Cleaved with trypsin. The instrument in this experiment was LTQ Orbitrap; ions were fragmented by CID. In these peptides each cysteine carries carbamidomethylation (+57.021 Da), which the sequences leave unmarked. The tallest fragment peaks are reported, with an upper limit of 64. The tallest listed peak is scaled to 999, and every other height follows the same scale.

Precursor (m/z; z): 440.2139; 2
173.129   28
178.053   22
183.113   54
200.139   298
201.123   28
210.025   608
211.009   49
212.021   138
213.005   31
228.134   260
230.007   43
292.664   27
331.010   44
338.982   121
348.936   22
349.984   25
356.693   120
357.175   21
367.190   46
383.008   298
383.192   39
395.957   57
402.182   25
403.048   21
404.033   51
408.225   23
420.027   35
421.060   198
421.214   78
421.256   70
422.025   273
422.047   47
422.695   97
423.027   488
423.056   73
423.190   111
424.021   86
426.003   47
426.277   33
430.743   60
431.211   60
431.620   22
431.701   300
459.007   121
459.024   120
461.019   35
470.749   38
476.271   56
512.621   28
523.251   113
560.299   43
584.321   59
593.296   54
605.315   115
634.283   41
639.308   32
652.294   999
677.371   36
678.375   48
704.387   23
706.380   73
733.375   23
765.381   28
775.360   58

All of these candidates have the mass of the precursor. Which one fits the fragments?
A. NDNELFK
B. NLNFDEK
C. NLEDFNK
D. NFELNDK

Selected: C, NLEDFNK.

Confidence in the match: very likely, 95%
Ion assignments: a2 at 200.14, b2 at 228.13, b3 at 357.18, y6²⁺ at 383.19, y3 at 408.23, parent-H2O²⁺ at 431.21, parent-NH3²⁺ at 431.70, y4 at 523.25, y5-H2O at 634.28, y5 at 652.29, y6 at 765.38